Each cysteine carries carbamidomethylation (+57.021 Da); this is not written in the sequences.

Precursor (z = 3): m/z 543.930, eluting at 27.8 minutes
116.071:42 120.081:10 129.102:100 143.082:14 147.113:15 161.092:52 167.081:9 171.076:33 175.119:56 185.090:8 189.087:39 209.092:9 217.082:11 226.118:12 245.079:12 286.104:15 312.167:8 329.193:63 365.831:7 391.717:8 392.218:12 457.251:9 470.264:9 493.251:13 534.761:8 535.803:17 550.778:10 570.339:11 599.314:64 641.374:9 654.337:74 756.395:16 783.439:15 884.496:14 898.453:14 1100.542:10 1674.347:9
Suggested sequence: STDEPSEKDALQPGR (prob. 0.99)
Formula: C66H108N20O28 | Theoretical neutral mass: 1628.7642 Da | Backbone bonds with an ion: 9 of 14 | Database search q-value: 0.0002 | Protein's organism: Homo sapiens | Order not shown by the fragments: S1-T2, D3-E4, P5-E7, P13-G14
Assigned peaks: 161.092: a2; 167.081: internal-PS-H2O; 171.076: b2-H2O; 175.119: y1; 185.090: internal-PS; 189.087: b2; 217.082: internal-TD; 226.118: internal-QP; 245.079: internal-DE; 286.104: b3-H2O; 312.167: y3-NH3; 329.193: y3; 457.251: y4; 570.339: y5; 599.314: y11(2+); 641.374: y6; 756.395: y7; 884.496: y8

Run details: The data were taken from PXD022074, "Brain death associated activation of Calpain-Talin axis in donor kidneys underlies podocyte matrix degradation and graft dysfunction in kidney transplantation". Sample organism: Homo sapiens. Sample details: run type: fraction series; material: kidney cortex biopsy, pooled; fraction: gel slice 07. Peptides were produced with trypsin as the protease. Spectra were acquired on Q Exactive HF.